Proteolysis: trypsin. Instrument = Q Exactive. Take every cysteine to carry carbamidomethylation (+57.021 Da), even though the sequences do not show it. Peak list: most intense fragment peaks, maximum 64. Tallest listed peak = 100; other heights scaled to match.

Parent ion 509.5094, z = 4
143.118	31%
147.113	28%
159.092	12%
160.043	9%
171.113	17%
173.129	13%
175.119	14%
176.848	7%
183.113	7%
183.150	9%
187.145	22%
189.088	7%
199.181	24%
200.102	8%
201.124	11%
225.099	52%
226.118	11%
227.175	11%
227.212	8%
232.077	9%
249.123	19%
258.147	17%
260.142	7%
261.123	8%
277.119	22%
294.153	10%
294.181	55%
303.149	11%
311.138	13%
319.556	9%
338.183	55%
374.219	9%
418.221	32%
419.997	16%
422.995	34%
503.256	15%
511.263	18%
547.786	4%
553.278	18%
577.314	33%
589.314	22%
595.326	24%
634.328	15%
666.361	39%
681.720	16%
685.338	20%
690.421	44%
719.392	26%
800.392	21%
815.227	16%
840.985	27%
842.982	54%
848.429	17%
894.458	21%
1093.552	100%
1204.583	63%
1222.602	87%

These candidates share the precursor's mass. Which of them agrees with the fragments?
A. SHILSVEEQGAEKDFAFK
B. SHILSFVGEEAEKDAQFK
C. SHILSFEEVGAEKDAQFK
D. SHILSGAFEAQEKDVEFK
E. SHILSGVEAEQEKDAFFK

D: SHILSGAFEAQEKDVEFK.

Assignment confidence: very strong
Annotated peaks:
1093.552 → y9
1222.602 → y10
1204.583 → y10-H2O
338.183 → b3
294.181 → y2
225.099 → b2
666.361 → b7
577.314 → b6-H2O
147.113 → y1
595.326 → b6
199.181 → int IL-CO
277.119 → int FE
894.458 → y7
685.338 → y11++
249.123 → int FE-CO
258.147 → int EK
503.256 → y8-NH3++
173.129 → int LS-CO
201.124 → int LS
227.175 → int IL
200.102 → int AQ
183.113 → int LS-H2O